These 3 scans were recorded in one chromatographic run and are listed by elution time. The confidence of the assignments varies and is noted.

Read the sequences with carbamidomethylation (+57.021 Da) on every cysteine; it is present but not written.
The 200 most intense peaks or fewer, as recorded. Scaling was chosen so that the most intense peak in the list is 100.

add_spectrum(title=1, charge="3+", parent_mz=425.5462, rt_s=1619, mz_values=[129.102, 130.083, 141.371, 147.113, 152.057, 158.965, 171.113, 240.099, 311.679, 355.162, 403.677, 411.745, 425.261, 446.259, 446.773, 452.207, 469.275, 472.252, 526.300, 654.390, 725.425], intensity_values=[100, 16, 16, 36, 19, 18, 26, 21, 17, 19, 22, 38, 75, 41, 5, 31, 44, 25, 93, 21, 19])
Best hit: PTSS(+79.97)PAKGPPQK, 65% or PT(+79.97)SSPAKGPPQK, 15% or PTS(+79.97)SPAKGPPQK, 5%
The site of the modification is ambiguous.
Precursor neutral mass: 1273.617 Da
Annotated peaks for the first candidate:
- 129.10: y1-H2O
- 147.11: y1
- 171.11: a2
- 355.16: b4-H3PO4
- 403.68: b8²⁺
- 411.75: y8²⁺
- 446.26: y9-H3PO4²⁺
- 452.21: b9²⁺
- 469.28: y4
- 526.30: y5
- 654.39: y6
- 725.43: y7

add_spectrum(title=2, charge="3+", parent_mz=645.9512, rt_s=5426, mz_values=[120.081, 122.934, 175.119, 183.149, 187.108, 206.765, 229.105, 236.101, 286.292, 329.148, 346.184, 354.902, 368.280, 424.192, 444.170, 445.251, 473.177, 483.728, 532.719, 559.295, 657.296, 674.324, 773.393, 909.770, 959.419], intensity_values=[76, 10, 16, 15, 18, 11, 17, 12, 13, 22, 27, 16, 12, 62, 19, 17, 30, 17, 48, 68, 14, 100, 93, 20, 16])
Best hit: PLWHES(+79.97)DFAVDNVGNR, 90%
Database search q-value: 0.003
Precursor neutral mass: 1934.832 Da
Annotated peaks:
- 120.08: immonium F
- 175.12: y1
- 183.15: a2
- 329.15: y6-NH3²⁺
- 346.18: y3
- 424.19: b7-H3PO4²⁺
- 445.25: y4
- 473.18: b7²⁺
- 559.30: y5
- 657.30: y6-NH3
- 674.32: y6
- 773.39: y7

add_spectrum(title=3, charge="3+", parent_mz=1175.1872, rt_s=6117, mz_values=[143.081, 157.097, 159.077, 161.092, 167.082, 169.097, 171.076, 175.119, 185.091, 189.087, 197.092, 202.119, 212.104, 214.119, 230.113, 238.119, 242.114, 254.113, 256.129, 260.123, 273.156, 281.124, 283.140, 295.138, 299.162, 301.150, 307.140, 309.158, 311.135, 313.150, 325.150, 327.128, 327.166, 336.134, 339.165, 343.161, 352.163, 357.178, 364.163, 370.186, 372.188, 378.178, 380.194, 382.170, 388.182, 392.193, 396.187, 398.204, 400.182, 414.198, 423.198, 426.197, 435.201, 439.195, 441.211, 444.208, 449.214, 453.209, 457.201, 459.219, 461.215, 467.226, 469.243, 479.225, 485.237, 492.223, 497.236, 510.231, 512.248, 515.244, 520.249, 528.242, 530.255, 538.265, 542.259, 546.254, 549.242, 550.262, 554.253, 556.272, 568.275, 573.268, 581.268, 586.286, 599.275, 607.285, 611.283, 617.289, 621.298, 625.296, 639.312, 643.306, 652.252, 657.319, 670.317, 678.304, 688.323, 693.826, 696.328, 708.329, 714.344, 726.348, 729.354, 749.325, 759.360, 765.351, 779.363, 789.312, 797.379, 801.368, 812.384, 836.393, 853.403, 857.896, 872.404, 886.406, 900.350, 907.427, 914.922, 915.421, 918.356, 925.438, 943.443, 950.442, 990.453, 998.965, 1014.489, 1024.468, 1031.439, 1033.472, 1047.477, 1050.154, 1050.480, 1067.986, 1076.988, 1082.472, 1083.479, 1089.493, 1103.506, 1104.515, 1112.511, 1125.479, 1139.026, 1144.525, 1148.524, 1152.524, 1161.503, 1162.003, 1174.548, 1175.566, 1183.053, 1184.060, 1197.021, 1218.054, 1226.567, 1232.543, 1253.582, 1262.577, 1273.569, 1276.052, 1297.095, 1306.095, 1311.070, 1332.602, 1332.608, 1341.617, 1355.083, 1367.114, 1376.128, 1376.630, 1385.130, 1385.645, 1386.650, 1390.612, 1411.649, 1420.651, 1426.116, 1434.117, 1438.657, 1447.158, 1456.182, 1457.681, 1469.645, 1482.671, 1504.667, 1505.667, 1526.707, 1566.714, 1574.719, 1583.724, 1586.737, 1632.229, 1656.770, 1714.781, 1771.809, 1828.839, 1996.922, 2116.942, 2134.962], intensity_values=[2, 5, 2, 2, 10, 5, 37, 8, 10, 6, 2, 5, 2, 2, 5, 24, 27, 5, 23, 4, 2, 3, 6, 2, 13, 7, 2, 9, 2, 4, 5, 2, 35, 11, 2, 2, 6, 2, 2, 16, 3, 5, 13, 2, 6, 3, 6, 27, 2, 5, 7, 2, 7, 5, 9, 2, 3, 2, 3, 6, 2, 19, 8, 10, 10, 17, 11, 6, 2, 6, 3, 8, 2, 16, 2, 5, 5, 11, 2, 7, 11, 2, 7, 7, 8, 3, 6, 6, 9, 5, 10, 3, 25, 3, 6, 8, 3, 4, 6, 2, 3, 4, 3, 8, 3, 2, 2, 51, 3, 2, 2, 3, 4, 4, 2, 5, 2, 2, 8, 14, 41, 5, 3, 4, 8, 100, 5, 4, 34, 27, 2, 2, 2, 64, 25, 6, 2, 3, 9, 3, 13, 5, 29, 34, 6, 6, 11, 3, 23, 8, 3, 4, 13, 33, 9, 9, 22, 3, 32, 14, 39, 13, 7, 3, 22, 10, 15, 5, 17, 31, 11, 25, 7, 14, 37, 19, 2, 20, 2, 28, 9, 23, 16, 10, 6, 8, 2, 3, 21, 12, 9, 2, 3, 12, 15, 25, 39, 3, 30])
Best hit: IS(+79.97)NGREPRAPDSGLPSGGGGRPGCAYPGS(+79.97)PGPGAR via the M+2 peak, 35% or GRGFGGANHGGYMNAGAGYGSYGYGGNSATAGYTGFV, 15% or IS(+79.97)NGREPRAPDSGLPSGGGGRPGCAY(+79.97)PGSPGPGAR via the M+2 peak, 15%
Precursor neutral mass: 3522.540 Da (M+2 peak)
Annotated peaks for the first candidate:
- 175.12: y1
- 857.90: b16²⁺
- 886.41: b17²⁺
- 914.92: b18²⁺
- 915.42: b18²⁺+i
- 943.44: b19²⁺
- 990.45: b8
- 1273.57: b11
- 1526.71: y31-H2O²⁺
- 1714.78: b16
- 1771.81: b17
- 1828.84: b18

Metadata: Organism: Homo sapiens. Recorded for this sample: strain: Nalm-6; material: leukaemia cells isolated from co-culture; health: acute lymphoblastic leukaemia; medium: RPMI 1640 with 10% FBS; extract: phosphopeptides (TiO2 enrichment). The proteins underwent trypsin digestion. Instrument for these spectra: Q Exactive.